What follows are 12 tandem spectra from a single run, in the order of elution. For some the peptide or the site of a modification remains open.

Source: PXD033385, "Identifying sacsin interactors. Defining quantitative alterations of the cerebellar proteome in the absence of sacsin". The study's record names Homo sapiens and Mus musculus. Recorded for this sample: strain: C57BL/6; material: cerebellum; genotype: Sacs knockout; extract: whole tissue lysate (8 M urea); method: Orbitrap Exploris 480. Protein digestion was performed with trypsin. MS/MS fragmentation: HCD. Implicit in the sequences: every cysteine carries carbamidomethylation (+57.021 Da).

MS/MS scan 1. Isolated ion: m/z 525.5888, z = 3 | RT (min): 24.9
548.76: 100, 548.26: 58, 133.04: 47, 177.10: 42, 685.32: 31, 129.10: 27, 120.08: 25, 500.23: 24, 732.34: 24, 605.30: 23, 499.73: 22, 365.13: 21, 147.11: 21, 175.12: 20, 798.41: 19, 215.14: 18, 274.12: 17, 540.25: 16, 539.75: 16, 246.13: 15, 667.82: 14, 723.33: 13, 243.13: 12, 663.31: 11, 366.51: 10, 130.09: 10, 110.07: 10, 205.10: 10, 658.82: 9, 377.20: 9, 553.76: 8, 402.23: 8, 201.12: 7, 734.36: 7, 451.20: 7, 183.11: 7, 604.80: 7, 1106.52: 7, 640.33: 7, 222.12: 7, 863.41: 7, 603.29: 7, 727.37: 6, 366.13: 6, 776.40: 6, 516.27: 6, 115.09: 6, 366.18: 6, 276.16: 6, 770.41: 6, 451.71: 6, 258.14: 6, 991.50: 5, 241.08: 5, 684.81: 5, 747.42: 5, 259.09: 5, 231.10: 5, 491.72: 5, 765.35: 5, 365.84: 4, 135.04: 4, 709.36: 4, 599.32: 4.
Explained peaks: {"y1": 147.11, "y2": 276.16, "y3": 377.20, "y4 2+": 246.13, "y11 2+": 723.33, "y1-H2O": 129.10, "y1-NH3": 130.09, "y2-H2O": 258.14, "immonium H": 110.07}
Interpretation: KDMTHWRQNTEK at M+1 (prob. 85%)
Intensity explained: 13%

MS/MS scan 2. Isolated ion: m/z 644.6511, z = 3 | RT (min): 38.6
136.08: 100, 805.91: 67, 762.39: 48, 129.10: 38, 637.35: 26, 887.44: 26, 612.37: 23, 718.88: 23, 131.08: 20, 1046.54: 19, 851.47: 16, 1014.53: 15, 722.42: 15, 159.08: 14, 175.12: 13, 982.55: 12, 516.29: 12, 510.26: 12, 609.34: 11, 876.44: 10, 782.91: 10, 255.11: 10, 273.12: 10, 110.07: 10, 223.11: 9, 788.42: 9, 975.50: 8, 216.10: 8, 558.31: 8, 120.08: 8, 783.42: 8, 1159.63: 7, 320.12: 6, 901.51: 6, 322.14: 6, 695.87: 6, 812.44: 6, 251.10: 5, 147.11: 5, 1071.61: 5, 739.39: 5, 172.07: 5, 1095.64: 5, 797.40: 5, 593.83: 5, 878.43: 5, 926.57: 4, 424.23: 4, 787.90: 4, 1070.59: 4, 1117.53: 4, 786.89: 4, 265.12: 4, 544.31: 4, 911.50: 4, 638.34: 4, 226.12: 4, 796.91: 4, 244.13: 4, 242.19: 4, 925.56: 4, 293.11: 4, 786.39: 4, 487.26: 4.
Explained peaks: {"y1": 175.12, "y10 2+": 558.31, "y11 2+": 593.83, "y12 2+": 637.35, "y13 2+": 718.88, "y14 2+": 762.39, "y15 2+": 805.91, "y16 2+": 887.44, "b2": 159.08, "b3": 322.14, "y15-H2O 2+": 796.91, "y15-NH3 2+": 797.40, "y16-H2O 2+": 878.43, "a2": 131.08, "internal YS-CO": 223.11, "internal YS": 251.10, "immonium Y": 136.08}
Interpretation: SAYSSYSAPVS[Formyl]SSLSVRR (prob. 10%) / SAYSSYSAPVSS[Formyl]SLSVRR (prob. 10%) / SAYSSYSAPVSSS[Formyl]LSVRR (prob. 10%) / SAYSSYSAPVSSSLS[Formyl]VRR (prob. 10%)
The peaks do not settle the modification site.

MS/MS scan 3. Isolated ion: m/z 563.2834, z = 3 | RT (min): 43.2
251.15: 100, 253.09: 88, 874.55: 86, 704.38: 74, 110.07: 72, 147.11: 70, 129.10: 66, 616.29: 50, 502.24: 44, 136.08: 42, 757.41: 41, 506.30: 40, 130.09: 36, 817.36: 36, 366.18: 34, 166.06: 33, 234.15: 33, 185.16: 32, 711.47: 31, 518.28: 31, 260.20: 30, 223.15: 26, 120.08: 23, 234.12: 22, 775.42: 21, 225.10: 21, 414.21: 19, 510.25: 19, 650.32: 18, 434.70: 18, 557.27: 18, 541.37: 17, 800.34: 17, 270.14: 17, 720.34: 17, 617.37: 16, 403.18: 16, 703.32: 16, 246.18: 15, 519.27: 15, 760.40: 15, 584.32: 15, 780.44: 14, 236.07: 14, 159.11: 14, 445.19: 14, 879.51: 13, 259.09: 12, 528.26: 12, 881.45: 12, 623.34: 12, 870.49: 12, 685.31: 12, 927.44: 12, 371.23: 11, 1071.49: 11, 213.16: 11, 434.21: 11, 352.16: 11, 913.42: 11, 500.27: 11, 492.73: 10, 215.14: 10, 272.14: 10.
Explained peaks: {"y1": 147.11, "y2": 260.20, "y4": 518.28, "y6": 704.38, "y7": 775.42, "b2": 272.14, "b3": 403.18, "b4": 502.24, "b5": 616.29, "b6": 703.32, "b6 2+": 352.16, "b7": 800.34, "b8": 913.42, "b9 2+": 492.73, "b10": 1071.49, "y1-H2O": 129.10, "y1-NH3": 130.09, "y3-H2O": 371.23, "y4-H2O": 500.27, "y7-H2O": 757.41, "y8-H2O": 870.49, "y10-NH3 2+": 528.26, "b6-H2O": 685.31, "precursor-H2O 3+": 557.27, "internal SVEE": 445.19}
Interpretation: DRMVNSN[Ammonia-loss]LASVEELK (prob. 55%)

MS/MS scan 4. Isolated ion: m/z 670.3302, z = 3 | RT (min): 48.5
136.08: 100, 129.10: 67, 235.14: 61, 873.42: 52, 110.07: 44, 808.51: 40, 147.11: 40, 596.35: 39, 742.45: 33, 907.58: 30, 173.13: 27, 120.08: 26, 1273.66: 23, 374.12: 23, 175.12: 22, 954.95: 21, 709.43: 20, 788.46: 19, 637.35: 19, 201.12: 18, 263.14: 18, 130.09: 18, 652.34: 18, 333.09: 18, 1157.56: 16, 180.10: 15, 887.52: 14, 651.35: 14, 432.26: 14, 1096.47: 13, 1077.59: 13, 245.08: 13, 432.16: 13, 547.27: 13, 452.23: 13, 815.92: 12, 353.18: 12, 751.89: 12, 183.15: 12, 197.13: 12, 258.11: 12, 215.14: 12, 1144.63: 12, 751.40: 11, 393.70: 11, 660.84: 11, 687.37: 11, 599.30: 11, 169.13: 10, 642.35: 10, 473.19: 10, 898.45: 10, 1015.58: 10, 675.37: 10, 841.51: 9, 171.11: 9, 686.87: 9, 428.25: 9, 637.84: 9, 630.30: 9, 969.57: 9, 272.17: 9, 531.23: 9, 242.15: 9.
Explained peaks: {"y1": 147.11, "y5": 547.27, "y6": 675.37, "y7": 788.46, "y8": 887.52, "y9": 1015.58, "y10": 1144.63, "y11": 1273.66, "y11 2+": 637.35, "y12 2+": 686.87, "y13 2+": 751.40, "y14 2+": 815.92, "y15 2+": 873.42, "y16 2+": 954.95, "b2": 263.14, "y1-H2O": 129.10, "y1-NH3": 130.09, "a2": 235.14, "internal DEE": 374.12, "internal DEEV": 473.19, "immonium Y": 136.08, "y12 2+ isotope": 687.37, "y13 2+ isotope": 751.89}
Interpretation: VYDEEVEEQVLKAEAEK at M+1 (prob. 99%)
Intensity explained: 47%

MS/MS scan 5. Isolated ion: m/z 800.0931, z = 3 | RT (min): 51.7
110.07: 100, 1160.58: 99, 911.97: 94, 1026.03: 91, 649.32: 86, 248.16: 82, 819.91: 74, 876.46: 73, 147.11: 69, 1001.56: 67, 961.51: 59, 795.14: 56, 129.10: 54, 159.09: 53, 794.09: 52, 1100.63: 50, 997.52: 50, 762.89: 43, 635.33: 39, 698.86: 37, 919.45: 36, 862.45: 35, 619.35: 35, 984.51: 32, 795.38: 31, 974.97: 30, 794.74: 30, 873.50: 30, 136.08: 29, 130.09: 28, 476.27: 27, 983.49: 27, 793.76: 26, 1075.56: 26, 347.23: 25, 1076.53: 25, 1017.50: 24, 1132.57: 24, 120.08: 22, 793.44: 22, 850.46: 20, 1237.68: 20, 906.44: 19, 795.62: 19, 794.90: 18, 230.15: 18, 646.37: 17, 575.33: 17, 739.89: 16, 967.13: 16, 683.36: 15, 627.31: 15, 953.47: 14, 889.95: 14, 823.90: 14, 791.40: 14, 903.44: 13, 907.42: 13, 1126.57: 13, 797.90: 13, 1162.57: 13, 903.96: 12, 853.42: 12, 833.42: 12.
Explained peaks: {"y1": 147.11, "y2": 248.16, "y3": 347.23, "y4": 476.27, "y6": 646.37, "y8": 873.50, "y9": 1001.56, "y10": 1100.63, "y11": 1237.68, "y11 2+": 619.35, "b8": 793.44, "b9": 850.46, "b10": 997.52, "b11": 1160.58, "b12 2+": 649.32, "b13 2+": 698.86, "b14 2+": 762.89, "b15 2+": 819.91, "b16 2+": 876.46, "b17 2+": 911.97, "b18 2+": 961.51, "b19 2+": 1026.03, "b20 2+": 1075.56, "y1-H2O": 129.10, "y1-NH3": 130.09, "y2-H2O": 230.15, "b9-NH3": 833.42, "b17-NH3 2+": 903.44, "b19-NH3 2+": 1017.50, "precursor-H2O 3+": 793.76, "precursor-NH3 3+": 794.09, "immonium H": 110.07, "immonium F": 120.08, "immonium Y": 136.08}
Interpretation: NTGRGPPLGFYHVQNIAVEVTK at M+1 (prob. 99%)
Intensity explained: 70%

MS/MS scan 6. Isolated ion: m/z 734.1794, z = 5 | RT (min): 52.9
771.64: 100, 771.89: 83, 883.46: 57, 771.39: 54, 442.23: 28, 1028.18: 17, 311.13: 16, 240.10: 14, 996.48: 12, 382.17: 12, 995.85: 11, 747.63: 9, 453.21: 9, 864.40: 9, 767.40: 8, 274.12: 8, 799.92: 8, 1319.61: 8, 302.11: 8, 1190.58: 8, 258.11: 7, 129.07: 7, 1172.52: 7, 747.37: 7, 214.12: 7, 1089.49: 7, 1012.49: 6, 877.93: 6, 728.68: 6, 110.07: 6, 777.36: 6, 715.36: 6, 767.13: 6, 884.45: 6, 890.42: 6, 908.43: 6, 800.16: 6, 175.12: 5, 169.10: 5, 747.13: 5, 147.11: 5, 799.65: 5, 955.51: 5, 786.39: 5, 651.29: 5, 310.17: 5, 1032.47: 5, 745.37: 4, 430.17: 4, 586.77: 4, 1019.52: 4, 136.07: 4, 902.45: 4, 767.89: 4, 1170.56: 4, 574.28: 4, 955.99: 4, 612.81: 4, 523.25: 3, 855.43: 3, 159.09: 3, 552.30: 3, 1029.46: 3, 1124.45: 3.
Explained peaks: {"y1": 175.12, "y6": 745.37, "y7": 908.43, "y8 2+": 523.25, "y26 3+": 995.85, "y27 3+": 1028.18, "b2": 258.11, "y7-H2O": 890.42, "b2-H2O": 240.10, "b3-H2O": 311.13, "b4-H2O": 382.17, "b5-H2O": 453.21, "immonium H": 110.07, "immonium Y": 136.07}
Interpretation: EQAAALPPALSHTPEVQGRVPTLEQHYEELQAR at M+1 (prob. 55%)

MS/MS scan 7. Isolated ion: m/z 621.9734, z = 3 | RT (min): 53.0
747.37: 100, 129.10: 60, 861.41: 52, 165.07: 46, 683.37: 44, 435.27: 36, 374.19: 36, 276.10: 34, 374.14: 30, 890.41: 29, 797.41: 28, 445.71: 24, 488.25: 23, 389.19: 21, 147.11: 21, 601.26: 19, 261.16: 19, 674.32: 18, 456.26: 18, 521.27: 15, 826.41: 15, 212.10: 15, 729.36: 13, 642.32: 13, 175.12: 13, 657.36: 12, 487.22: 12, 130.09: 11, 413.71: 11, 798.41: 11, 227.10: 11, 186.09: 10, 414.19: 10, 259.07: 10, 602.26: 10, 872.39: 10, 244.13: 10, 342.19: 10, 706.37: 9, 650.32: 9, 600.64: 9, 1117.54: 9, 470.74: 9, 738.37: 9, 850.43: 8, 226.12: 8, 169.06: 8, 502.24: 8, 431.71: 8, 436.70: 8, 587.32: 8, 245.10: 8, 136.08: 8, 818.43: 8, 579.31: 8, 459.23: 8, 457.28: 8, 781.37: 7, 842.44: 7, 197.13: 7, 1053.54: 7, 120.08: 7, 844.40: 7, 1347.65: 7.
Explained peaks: {"y1": 147.11, "y2": 261.16, "y4": 521.27, "y5": 650.32, "y6": 747.37, "y6 2+": 374.19, "y7": 861.41, "b7": 890.41, "b7 2+": 445.71, "b9": 1117.54, "y1-H2O": 129.10, "y1-NH3": 130.09, "y2-NH3": 244.13, "y4-CH4SO": 457.28, "y6-CH4SO": 683.37, "y6-H2O": 729.36, "y6-CH4SO 2+": 342.19, "y7-CH4SO": 797.41, "b7-H2O 2+": 436.70, "precursor-CH4SO 3+": 600.64, "internal PEM[Oxidation]": 374.14, "internal KPM[Dioxidation]": 389.19, "internal PEM[Oxidation]LN": 601.26}
Interpretation: MQLKPM[Dioxidation]EINPEM[Oxidation]LNK (prob. 50%) / M[Dioxidation]QLKPMEINPEM[Oxidation]LNK (prob. 35%)
The peaks do not settle the modification site.

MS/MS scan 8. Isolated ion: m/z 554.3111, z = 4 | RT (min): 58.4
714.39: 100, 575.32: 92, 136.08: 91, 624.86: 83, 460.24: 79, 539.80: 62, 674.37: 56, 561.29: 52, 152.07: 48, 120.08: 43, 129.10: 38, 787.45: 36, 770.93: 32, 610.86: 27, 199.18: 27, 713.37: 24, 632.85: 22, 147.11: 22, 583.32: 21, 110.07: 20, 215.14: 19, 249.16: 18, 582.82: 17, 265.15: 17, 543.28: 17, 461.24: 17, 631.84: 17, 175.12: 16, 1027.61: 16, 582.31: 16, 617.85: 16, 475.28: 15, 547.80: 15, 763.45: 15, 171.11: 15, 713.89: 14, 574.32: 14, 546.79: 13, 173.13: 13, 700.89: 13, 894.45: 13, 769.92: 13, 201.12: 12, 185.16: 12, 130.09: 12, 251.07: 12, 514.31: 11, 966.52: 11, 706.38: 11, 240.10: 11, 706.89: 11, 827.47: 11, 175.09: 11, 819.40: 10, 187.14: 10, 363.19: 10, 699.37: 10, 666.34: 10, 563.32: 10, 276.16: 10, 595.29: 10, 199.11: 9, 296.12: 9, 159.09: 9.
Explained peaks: no ion series assigned
Interpretation: unassigned

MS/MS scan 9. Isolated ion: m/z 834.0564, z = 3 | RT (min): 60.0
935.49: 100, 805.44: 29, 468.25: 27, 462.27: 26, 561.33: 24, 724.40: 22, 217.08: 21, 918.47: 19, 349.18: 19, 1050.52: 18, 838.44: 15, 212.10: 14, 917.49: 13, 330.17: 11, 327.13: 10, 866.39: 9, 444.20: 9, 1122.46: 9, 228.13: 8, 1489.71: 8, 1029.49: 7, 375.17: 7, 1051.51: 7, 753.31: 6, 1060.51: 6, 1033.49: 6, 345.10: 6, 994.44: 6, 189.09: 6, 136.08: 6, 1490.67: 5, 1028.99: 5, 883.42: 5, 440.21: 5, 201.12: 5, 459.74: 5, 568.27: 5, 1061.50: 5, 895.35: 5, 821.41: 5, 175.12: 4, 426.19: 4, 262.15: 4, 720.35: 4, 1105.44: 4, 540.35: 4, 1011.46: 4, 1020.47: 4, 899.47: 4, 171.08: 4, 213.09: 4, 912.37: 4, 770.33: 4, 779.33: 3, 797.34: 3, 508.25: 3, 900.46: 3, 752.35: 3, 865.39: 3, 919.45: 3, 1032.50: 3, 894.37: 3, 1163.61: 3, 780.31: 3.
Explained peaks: {"y1": 175.12, "y2": 262.15, "y3": 349.18, "y4": 462.27, "y5": 561.33, "y6": 724.40, "y7": 838.44, "y8": 935.49, "y8 2+": 468.25, "y9": 1050.52, "y10": 1163.61, "y14": 1489.71, "y19 2+": 1028.99, "b2": 217.08, "b3": 330.17, "b4": 444.20, "b7": 770.33, "b8": 883.42, "b9": 1011.46, "y7-NH3": 821.41, "y8-H2O": 917.49, "y8-NH3": 918.47, "y8-NH3 2+": 459.74, "y9-H2O": 1032.50, "y9-NH3": 1033.49, "y19-NH3 2+": 1020.47, "b4-H2O": 426.19, "b7-NH3": 753.31, "b8-NH3": 866.39, "b9-NH3": 994.44, "a2": 189.09, "internal LS": 201.12, "internal NP": 212.10, "internal PD": 213.09, "internal LN": 228.13, "internal NPD": 327.13, "internal PNY": 375.17, "internal DLNP": 440.21, "internal PDNLQ": 568.27, "immonium Y": 136.08, "y19 2+ isotope": 1029.49}
Interpretation: TDLNPDNLQGGD[Dehydrated]DLDPNYVLSSR (prob. 45%) / TDLNPDNLQGGDD[Dehydrated]LDPNYVLSSR (prob. 45%)
The peaks do not settle the modification site.

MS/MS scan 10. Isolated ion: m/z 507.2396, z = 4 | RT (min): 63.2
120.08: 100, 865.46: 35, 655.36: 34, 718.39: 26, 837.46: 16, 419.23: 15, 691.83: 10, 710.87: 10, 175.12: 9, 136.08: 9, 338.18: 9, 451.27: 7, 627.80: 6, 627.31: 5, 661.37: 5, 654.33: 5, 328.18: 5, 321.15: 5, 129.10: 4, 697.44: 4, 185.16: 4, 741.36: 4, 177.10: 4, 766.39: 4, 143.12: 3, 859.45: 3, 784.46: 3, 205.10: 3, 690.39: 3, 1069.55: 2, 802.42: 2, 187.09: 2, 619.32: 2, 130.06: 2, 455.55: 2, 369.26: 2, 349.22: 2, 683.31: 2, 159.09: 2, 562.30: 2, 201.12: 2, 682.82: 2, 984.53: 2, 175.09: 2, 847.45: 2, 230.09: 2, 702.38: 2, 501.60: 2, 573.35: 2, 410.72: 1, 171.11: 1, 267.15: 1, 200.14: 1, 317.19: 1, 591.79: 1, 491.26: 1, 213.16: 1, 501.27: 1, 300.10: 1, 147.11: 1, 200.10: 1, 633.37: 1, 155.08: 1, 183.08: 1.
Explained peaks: {"y1": 147.11, "y4 3+": 159.09, "y5": 562.30, "y6": 619.32, "y7": 766.39, "y10 2+": 591.79, "y11 2+": 627.31, "y12 2+": 691.83, "y13 2+": 741.36, "y1-H2O": 129.10, "y12-H2O 2+": 682.82, "y12-NH3 2+": 683.31, "b3-H2O": 300.10, "immonium F": 120.08, "y11 2+ isotope": 627.80}
Interpretation: EGMNIVEAMERFGSRN[Deamidated]GK (prob. 75%)

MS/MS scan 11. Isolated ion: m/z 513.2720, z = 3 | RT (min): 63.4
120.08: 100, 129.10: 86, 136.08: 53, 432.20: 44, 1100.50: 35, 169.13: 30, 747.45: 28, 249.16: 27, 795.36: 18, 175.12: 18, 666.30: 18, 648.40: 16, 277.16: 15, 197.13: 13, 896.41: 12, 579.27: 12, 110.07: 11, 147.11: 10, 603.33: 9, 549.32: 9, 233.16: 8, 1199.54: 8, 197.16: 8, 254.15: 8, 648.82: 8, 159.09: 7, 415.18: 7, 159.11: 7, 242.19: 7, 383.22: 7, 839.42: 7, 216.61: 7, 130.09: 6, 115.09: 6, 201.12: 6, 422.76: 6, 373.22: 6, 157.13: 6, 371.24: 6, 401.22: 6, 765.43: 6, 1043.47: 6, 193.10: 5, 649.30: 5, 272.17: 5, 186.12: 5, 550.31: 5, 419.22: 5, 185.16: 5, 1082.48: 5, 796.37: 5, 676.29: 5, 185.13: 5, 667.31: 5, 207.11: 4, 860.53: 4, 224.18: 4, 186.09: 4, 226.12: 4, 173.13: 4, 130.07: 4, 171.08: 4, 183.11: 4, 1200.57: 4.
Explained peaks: {"y1": 175.12, "y3": 432.20, "y3 2+": 216.61, "y4": 579.27, "y5": 666.30, "y7": 896.41, "y8": 1043.47, "y9": 1100.50, "y11 2+": 648.82, "b2": 242.19, "y3-NH3": 415.18, "y6-H2O": 795.36, "y9-H2O": 1082.48, "b2-H2O": 224.18, "internal PVG": 254.15, "internal PVGF": 401.22, "immonium F": 120.08}
Interpretation: KLPVGFT[Dehydrated]FSFPCR (prob. 60%) / KLPVGFTFS[Dehydrated]FPCR (prob. 10%)
The peaks do not settle the modification site.

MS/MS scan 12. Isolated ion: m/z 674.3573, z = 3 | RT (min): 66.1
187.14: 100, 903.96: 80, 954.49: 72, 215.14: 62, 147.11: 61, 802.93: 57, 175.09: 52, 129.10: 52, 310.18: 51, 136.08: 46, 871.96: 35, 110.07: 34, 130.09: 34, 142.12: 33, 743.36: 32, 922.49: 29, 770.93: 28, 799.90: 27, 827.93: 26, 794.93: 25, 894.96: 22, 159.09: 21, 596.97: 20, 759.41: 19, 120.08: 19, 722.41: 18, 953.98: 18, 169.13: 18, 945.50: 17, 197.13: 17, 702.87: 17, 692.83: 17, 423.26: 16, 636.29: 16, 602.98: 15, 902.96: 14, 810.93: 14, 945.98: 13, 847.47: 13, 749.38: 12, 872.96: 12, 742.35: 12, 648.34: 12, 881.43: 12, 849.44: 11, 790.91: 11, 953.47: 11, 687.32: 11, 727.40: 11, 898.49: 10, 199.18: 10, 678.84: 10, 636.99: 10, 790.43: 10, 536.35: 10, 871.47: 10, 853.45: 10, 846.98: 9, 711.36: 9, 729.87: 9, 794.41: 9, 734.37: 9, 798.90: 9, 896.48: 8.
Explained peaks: {"y1": 147.11, "y2": 310.18, "y3": 423.26, "y4": 536.35, "y6": 722.41, "y7": 853.45, "y13 2+": 794.93, "y14 2+": 903.96, "y14 3+": 602.98, "y15 2+": 954.49, "b2": 215.14, "b11 2+": 678.84, "b12 2+": 743.36, "b13 2+": 799.90, "y1-H2O": 129.10, "y1-NH3": 130.09, "y14-H2O 2+": 894.96, "b2-H2O": 197.13, "a2": 187.14, "immonium H": 110.07, "immonium Y": 136.08, "immonium W": 159.09}
Interpretation: ITW[Dioxidation]SIIREHMGEILYK (prob. 85%)
Intensity explained: 54%